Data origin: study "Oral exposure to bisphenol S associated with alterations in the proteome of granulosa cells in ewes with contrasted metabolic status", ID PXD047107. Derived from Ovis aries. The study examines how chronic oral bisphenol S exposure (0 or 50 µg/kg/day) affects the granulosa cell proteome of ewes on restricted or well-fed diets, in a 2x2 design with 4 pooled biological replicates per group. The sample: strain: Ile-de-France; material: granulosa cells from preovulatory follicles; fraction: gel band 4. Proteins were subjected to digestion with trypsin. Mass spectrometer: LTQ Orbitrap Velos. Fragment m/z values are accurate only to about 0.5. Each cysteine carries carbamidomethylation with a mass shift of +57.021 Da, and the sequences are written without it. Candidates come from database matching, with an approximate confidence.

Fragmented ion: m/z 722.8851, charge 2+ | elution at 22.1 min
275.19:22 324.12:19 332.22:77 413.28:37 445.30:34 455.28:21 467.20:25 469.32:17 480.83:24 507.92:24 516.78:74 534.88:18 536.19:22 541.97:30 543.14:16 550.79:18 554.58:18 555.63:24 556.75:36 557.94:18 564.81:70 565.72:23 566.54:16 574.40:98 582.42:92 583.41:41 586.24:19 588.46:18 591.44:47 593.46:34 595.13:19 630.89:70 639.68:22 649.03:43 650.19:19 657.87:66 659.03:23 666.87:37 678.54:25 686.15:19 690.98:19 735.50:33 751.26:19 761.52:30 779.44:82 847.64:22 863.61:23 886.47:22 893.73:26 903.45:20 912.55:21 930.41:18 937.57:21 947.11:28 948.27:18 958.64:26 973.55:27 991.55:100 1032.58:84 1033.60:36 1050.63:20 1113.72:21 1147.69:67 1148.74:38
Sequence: LAIDGQQHHLGGAK - 0.99
PTMs: none; Elemental formula: C62H101N21O19; Monoisotopic mass: 1443.7583 Da; Backbone bonds with an ion: 7 of 13; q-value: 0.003; Order not shown by the fragments: L1-A2, G5-H8, G12-K14
Peak assignments:
275.19 22 y3
324.12 19 n/a
332.22 77 y4
413.28 37 b4
445.30 34 y5
455.28 21 n/a
467.20 25 n/a
469.32 17 n/a
480.83 24 n/a
507.92 24 n/a
516.78 74 y10^2
534.88 18 n/a
536.19 22 n/a
541.97 30 n/a
543.14 16 n/a
550.79 18 n/a
554.58 18 n/a
555.63 24 n/a
556.75 36 n/a
557.94 18 n/a
564.81 70 n/a
565.72 23 n/a
566.54 16 n/a
574.40 98 y11^2
582.42 92 y6
583.41 41 y6+i
586.24 19 n/a
588.46 18 n/a
591.44 47 n/a
593.46 34 n/a
595.13 19 n/a
630.89 70 y12^2
639.68 22 n/a
649.03 43 n/a
650.19 19 n/a
657.87 66 n/a
659.03 23 n/a
666.87 37 n/a
678.54 25 n/a
686.15 19 n/a
690.98 19 n/a
735.50 33 n/a
751.26 19 n/a
761.52 30 n/a
779.44 82 n/a
847.64 22 n/a
863.61 23 b8
886.47 22 n/a
893.73 26 n/a
903.45 20 n/a
912.55 21 n/a
930.41 18 n/a
937.57 21 n/a
947.11 28 n/a
948.27 18 n/a
958.64 26 n/a
973.55 27 n/a
991.55 100 n/a
1032.58 84 y10
1033.60 36 y10+i
1050.63 20 n/a
1113.72 21 b10
1147.69 67 y11
1148.74 38 y11+i